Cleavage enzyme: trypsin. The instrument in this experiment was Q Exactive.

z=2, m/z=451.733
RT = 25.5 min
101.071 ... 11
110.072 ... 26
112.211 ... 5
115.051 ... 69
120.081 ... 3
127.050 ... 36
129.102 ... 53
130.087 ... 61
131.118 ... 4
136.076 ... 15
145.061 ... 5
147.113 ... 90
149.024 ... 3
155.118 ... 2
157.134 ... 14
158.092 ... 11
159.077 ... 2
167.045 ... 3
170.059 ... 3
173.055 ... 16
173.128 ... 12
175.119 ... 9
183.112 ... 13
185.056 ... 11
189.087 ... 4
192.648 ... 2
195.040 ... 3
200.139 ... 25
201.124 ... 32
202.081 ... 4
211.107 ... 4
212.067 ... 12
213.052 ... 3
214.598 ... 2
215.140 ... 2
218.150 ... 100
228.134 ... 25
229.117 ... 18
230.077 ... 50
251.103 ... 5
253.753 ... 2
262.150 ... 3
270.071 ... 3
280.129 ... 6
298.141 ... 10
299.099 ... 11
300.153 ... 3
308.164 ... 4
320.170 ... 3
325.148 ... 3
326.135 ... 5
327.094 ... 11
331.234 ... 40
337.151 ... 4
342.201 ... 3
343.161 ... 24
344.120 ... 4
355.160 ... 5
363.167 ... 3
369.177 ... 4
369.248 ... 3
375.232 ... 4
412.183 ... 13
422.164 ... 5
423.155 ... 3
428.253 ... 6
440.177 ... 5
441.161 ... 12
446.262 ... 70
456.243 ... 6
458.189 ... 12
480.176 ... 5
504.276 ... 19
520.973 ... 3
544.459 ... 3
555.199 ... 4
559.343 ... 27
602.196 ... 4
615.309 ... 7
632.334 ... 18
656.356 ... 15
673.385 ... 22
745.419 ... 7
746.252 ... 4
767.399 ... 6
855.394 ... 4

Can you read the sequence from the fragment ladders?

Converting the precursor at m/z 451.733 (2+) to neutral mass gives 901.451 Da.

y ladder from the C-terminus, baseline water + proton = 19.018:
y1 147.113: +128.095 = K
y2 218.150: +71.037 = A
y3 331.234: +113.084 = L/I
y4 446.262: +115.028 = D
y5 559.343: +113.081 = L/I
y6 673.385: +114.042 = N
Subtract the last y ion from the whole peptide (MH+): 229.07 = a gap consistent with D + N

From the N-terminus, the b series, with one proton (1.007) as its origin:
b? 115.051: +114.044 = tentatively N, or G + G
b? 230.077: +115.026 = D
b? 344.120: +114.043 = N

Reading, N- to C-terminus: [114.044 Da]DNLDLAK (unresolved stretches are given as masses). L is written for L/I.

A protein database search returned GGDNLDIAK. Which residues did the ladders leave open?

- GG: calculated 114.043, observed 114.044
The peptide's calculated mass is 901.451 Da.

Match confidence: 99%
Peak annotations:
147.113 y1+
218.150 y2+
331.234 y3+
446.262 y4+
559.343 y5+
673.385 y6+
115.051 b2+
230.077 b3+
344.120 b4+
129.102 y1-H2O+
130.087 y1-NH3+
200.139 y2-H2O+
201.124 y2-NH3+
428.253 y4-H2O+
656.356 y6-NH3+
212.067 b3-H2O+
327.094 b4-NH3+
440.177 b5-NH3+
202.081 a3+
145.061 GD-CO internal
173.055 GD internal
228.134 NL internal
229.117 LD internal
300.153 DIA internal
342.201 LDI internal
343.161 DNL internal
456.243 NLDI internal
458.189 DNLD internal